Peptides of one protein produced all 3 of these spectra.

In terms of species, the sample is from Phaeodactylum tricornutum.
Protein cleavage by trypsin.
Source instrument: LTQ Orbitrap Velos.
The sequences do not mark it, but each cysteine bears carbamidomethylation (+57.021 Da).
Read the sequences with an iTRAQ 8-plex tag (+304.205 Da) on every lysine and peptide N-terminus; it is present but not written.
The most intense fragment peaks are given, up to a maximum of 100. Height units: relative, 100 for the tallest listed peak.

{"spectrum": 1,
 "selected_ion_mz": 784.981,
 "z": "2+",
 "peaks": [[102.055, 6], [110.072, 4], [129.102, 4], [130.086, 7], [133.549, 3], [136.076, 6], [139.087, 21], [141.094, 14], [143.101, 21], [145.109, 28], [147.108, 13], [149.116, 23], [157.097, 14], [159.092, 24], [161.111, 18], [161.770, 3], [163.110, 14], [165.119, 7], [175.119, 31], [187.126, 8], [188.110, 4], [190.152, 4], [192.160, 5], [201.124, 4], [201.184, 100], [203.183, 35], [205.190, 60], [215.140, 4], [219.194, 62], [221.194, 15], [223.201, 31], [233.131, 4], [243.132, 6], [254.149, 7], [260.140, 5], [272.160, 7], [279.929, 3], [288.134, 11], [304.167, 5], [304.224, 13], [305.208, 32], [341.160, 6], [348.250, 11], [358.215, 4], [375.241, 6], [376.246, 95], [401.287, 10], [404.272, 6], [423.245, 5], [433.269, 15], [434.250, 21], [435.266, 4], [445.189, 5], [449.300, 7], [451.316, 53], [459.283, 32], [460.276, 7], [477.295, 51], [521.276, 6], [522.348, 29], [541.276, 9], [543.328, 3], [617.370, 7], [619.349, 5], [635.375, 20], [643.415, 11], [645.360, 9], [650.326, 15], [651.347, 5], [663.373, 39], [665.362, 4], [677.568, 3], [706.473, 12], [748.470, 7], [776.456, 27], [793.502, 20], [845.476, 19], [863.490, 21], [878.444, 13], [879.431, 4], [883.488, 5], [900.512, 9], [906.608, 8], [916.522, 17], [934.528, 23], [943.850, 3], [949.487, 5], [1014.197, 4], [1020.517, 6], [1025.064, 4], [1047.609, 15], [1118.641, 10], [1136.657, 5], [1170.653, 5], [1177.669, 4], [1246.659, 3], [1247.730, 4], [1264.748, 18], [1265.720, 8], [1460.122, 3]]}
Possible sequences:
- ATWLSALAK	0.99
Fragment annotation: 451.316 is y1; 522.348 is y2; 706.473 is y4; 793.502 is y5; 376.246 is b1; 477.295 is b2; 663.373 is b3; 776.456 is b4; 863.490 is b5; 934.528 is b6; 1047.609 is b7; 1118.641 is b8; 459.283 is b2-H2O; 645.360 is b3-H2O; 845.476 is b5-H2O; 916.522 is b6-H2O; 348.250 is a1; 449.300 is a2; 635.375 is a3; 254.149 is int LSA-H2O; 272.160 is int LSA; 159.092 is imm W

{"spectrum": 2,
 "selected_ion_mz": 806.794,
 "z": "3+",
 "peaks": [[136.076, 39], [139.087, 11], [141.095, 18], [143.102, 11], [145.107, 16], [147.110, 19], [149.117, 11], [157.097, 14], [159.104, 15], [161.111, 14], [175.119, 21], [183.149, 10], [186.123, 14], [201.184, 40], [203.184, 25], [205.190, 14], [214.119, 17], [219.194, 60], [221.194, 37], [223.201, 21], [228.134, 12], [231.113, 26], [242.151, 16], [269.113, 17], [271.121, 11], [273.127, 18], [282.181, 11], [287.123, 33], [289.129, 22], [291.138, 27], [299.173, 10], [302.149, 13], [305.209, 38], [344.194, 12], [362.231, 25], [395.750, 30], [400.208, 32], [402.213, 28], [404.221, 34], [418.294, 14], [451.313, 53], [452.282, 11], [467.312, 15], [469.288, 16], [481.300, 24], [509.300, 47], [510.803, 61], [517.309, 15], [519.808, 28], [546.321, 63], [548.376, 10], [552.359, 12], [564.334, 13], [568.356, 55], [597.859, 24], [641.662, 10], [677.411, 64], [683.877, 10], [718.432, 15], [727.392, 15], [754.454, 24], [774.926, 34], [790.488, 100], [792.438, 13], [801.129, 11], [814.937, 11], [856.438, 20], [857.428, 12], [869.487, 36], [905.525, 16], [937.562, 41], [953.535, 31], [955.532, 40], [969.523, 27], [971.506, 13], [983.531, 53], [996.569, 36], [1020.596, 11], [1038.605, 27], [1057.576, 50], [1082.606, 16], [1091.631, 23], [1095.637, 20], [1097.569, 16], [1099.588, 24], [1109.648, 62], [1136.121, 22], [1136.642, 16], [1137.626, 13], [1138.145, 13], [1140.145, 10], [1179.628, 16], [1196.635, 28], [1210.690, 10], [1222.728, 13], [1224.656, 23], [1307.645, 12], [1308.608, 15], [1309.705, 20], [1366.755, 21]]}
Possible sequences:
- GFPLAYVGDVVGTGSSRK	0.99
Fragment annotation: 451.313 is y1; 996.569 is y7; 1095.637 is y8; 597.859 is y9^2; 1366.755 is y11; 683.877 is y11^2; 814.937 is y13^2; 955.532 is y16^2; 362.231 is b1; 509.300 is b2; 790.488 is b5; 953.535 is b6; 1109.648 is b8; 1224.656 is b9; 1091.631 is b8-H2O; 481.300 is a2; 801.129 is prec-NH3^3; 282.181 is int PLA; 136.076 is imm Y; 305.209 is cleaved tag

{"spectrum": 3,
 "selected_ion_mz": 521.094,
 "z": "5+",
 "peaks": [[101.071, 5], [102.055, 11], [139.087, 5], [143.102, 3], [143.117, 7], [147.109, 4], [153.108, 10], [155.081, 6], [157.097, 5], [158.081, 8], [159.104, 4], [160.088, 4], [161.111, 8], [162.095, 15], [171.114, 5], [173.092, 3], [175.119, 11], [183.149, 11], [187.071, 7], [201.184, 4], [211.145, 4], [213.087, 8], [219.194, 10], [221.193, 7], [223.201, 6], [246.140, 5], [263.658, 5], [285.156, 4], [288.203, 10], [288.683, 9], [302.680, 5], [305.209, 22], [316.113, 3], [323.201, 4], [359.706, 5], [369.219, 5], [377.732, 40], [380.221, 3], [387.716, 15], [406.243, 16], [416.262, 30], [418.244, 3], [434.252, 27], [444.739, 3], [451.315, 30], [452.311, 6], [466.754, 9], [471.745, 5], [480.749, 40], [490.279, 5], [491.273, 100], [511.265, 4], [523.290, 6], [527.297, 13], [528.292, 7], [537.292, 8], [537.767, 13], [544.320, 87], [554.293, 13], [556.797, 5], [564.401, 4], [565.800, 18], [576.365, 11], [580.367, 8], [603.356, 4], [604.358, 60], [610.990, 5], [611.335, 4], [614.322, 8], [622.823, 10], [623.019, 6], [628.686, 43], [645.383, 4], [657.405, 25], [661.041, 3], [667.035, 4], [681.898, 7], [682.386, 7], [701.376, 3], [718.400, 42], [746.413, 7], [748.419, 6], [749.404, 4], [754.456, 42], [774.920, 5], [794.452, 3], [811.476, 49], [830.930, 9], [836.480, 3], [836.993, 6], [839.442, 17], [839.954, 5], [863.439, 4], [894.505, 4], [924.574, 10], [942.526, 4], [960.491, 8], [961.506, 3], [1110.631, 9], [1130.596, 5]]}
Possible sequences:
- EGINPDKEGEIGPIQQIR	0.99
Fragment annotation: 175.119 is y1; 288.203 is y2; 416.262 is y3; 544.320 is y4; 657.405 is y5; 754.456 is y6; 377.732 is y6^2; 811.476 is y7; 406.243 is y7^2; 924.574 is y8; 527.297 is y9^2; 1110.631 is y10; 836.480 is y12^2; 942.526 is y14^2; 628.686 is y14^3; 434.252 is b1; 491.273 is b2; 604.358 is b3; 718.400 is b4; 681.898 is b7^2; 746.413 is b8^2; 774.920 is b9^2; 839.442 is b10^2; 369.219 is y6-NH3^2; 794.452 is y7-NH3; 611.335 is y11-H2O^2; 701.376 is b4-NH3; 830.930 is b10-NH3^2; 576.365 is a3; 143.117 is int GI-CO; 155.081 is int GP; 171.114 is int GI; 183.149 is int PI-CO; 187.071 is int EG; 211.145 is int PI; 213.087 is int PD; 285.156 is int GIN; 316.113 is int EGE; 645.383 is int PDK; 960.491 is int PDKEGE; 101.071 is imm Q; 102.055 is imm E

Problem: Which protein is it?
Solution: Aconitate hydratase B (PHATRDRAFT_26290, B7FUR4).

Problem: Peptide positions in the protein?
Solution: ATWLSALAK (169-177), EGINPDKEGEIGPIQQIR (313-330), GFPLAYVGDVVGTGSSRK (336-353).

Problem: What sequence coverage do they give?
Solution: The peptides cover 45 of the 989 residues, i.e. 5%.